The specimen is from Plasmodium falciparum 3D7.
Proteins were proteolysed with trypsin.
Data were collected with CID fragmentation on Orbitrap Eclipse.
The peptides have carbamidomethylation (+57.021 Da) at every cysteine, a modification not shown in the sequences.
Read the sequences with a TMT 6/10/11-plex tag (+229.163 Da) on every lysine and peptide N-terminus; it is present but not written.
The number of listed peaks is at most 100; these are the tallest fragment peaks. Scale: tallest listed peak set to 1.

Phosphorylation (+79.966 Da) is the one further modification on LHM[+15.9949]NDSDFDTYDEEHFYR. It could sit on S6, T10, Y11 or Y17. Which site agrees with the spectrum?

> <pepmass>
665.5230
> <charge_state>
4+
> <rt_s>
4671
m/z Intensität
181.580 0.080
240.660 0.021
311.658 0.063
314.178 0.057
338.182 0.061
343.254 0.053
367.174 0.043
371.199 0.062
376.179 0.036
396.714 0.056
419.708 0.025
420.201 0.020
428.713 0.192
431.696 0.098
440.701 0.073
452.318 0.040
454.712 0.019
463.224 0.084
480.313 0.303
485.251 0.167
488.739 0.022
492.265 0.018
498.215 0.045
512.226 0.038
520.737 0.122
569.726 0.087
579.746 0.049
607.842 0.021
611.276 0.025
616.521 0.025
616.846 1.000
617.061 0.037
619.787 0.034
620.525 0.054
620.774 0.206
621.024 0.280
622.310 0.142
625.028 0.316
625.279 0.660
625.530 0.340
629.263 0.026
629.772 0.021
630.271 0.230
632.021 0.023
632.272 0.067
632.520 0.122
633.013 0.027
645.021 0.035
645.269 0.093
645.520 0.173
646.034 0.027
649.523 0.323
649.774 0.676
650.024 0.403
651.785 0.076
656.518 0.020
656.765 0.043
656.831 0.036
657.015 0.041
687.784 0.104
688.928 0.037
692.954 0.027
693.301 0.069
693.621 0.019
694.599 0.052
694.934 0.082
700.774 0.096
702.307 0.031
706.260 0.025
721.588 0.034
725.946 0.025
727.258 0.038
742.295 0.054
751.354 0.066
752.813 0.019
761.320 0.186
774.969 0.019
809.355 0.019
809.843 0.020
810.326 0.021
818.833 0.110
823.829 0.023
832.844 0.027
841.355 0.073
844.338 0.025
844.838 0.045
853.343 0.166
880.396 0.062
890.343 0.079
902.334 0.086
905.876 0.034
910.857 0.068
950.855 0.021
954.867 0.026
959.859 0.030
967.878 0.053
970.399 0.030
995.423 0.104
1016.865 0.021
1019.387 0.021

Take y9++ at 630.271, y11++ at 761.320 and y12++ at 818.833: this evidence fits S6 and not T10. ion(s): y9++ at 630.271, y11++ at 761.320 and y12++ at 818.833 | fits: S6 | does not fit: Y11. A modification at S6 accounts for y3 at 485.251, y9++ at 630.271 and y11++ at 761.320, whereas one at Y17 does not. The modification sits at S6, so the peptide is LHM[+15.9949]NDS[+79.9663]DFDTYDEEHFYR.

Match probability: 99%
Fragment matches: precursor-CH4SO++++ 13C at 649.774 | precursor-CH4SO++++ 13C2 at 650.024 | precursor-CH4SO++++ at 649.523 | b2 at 480.313 | y9++ at 630.271 | b5++ at 428.713 | y11++ at 761.320 | y3 at 485.251 | y13-H3PO4++ at 853.343 | y4 at 622.310 | b7-H3PO4++ at 520.737 | y12++ at 818.833 | y10++ at 687.784 | y7 at 995.423 | y6-H2O++ at 431.696 | b9++ at 700.774 | b7++ at 569.726 | y13++ at 902.334 | b6-H3PO4++ at 463.224 | b12++ at 890.343 | b9-H3PO4++ at 651.785 | y6++ at 440.701 | b12-H3PO4++ at 841.355 | y14-H3PO4++ at 910.857 | y5 at 751.354 | y4++ at 311.658 | y6 at 880.396 | b4++ at 371.199 | y2 at 338.182 | b3++ at 314.178 | b10-H2O++ at 742.295 | y15-H3PO4++ at 967.878 | b1 at 343.254 | y8++ at 579.746 | y7++ at 498.215 | y5-H2O++ at 367.174 | a2 at 452.318 | y16+++ at 727.258 | y5++ at 376.179 | b13-H3PO4++ at 905.876 | b10-H3PO4++ at 702.307 | b14-H3PO4++ at 970.399 | b13++ at 954.867 | b5-H2O++ at 419.708 | b11-H2O++ at 823.829 | b2++ at 240.660 | b14++ at 1019.387 | y12-NH3++ at 810.326 | y15++ at 1016.865 | b5-NH3++ at 420.201